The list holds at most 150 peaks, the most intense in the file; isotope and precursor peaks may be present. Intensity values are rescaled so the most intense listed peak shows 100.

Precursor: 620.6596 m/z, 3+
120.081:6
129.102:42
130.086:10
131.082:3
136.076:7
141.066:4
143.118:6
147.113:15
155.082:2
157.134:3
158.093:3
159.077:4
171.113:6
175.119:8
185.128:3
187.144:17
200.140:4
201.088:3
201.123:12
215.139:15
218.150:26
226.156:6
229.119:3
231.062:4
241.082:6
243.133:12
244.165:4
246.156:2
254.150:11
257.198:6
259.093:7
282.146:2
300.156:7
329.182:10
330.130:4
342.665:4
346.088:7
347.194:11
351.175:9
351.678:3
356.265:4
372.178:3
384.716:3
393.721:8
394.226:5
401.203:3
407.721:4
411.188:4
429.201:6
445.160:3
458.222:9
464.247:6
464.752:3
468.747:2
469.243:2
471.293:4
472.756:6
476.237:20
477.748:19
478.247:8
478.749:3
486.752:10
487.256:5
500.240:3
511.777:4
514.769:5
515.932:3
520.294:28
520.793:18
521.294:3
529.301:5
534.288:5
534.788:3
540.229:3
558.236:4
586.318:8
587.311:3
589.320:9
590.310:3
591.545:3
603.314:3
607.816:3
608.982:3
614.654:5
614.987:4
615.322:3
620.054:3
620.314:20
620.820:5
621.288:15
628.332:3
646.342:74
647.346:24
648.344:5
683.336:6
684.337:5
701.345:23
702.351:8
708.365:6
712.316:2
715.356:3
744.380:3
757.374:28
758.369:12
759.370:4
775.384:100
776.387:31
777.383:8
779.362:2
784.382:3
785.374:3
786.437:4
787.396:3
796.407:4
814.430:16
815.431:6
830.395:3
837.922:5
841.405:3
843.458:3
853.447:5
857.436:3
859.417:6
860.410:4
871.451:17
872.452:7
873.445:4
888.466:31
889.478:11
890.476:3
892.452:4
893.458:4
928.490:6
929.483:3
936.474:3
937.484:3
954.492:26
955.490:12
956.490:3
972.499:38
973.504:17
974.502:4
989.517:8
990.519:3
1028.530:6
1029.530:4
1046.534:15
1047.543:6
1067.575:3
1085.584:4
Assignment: KKVDDDLGTIEGLEEAK 0.99
PTMs: none
Elemental formula: C79H134N20O31
Precursor mass error: +2.5 ppm
Backbone bonds with an ion: 15 of 16
Fragment assignments: y7 = 775.384, y6 = 646.342, b2 2+ = 129.102, b9 = 972.499, y8 = 888.466, y7 iso1 = 776.387, y7-H2O = 757.374, b9-H2O = 954.492, y2 = 218.150, y6 iso1 = 647.346, b6 = 701.345, y4 = 476.237, b9-H2O 2+ = 477.748, b8 = 871.451, b9 iso1 = 973.504, int(TI-CO) = 187.144, b7 = 814.430, y10 = 1046.534, y1 = 147.113, int(TI) = 215.139, y2-NH3 = 201.123, b9-H2O iso1 = 955.490, int(IE) = 243.133, y3 = 347.194, y1-NH3 = 130.086, y3-H2O = 329.182, b9 2+ = 486.752, y5 = 589.320, b6 2+ = 351.175, y4-H2O = 458.222, b9-H2O 2+ iso1 = 478.247, y9 = 989.517, b6 iso1 = 702.351, b5 = 586.318, b8 iso1 = 872.452, int(EE) = 259.093, int(DDD) = 346.088, int(IEG) = 300.156, y10-H2O = 1028.530, int(LG) = 171.113, y10 iso1 = 1047.543, int(EGLE) = 429.201, b7 iso1 = 815.431, b2 = 257.198, int(LG-CO) = 143.118, int(EE-H2O) = 241.082, b6-H2O = 683.336, b10-H2O 2+ = 534.288, precursor-H2O 3+ = 614.654, y10-H2O 2+ = 514.769, b6-H2O iso1 = 684.337, y6 iso2 = 648.344, b9 2+ iso1 = 487.256, b8-H2O = 853.447, int(DD) = 231.062, b7 2+ = 407.721, precursor-H2O 3+ iso1 = 614.987, b4 = 471.293, y10-H2O iso1 = 1029.530, b10 = 1085.584, int(GT) = 159.077, b6-NH3 2+ = 342.665, b3 = 356.265, int(VDD) = 330.130, y2-H2O = 200.140, b9 iso2 = 974.502, int(GT-H2O) = 141.066, a7 = 786.437, int(GT-CO) = 131.082, int(VDDD) = 445.160, b6 2+ iso1 = 351.678, int(LEE) = 372.178, int(EA) = 201.088, b16 2+ = 857.436, b11 2+ = 607.816, int(DL) = 229.119, y9 iso1 = 990.519, a8 = 843.458, precursor-H2O 3+ iso2 = 615.322, b9-H2O 2+ iso2 = 478.749, b10-H2O = 1067.575, b9-H2O iso2 = 956.490, b10-H2O 2+ iso1 = 534.788, y6-H2O = 628.332, int(GTIE) = 401.203, int(IEG-H2O) = 282.146

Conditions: Conditions of this sample: strain: H9c2. Enzyme used for proteolysis: trypsin. The fragments were produced by HCD.